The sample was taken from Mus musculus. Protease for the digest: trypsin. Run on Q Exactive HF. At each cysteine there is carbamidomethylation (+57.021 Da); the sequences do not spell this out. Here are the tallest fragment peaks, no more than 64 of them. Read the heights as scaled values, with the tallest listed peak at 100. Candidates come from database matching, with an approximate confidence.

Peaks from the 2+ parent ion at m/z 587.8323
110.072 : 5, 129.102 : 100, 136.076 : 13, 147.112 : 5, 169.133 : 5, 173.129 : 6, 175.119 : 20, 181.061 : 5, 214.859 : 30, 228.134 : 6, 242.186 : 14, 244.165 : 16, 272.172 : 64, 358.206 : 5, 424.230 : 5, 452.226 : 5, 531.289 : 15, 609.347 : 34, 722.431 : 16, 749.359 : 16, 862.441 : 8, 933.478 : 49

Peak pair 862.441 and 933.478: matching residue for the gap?
The spacing of 71.037 matches alanine (A), whose residue mass is 71.037.

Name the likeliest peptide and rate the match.
- LKAINNYNPK, probability 99%

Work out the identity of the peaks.
y1-H2O at 129.102, Imm-Y at 136.076, y1 at 147.112, b2 at 242.186, y2 at 244.165, y3 at 358.206, y9++ at 531.289, y6 at 749.359, y7 at 862.441, y8 at 933.478

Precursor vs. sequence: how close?
Calculated m/z: 587.8326; error: -0.5 ppm.

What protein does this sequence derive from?
YTH domain-containing family protein 3 (Ythdf3, Q8BYK6), residues 398 to 407.

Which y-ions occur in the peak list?
y1, y2, y3, y6, y7, y8 and y9.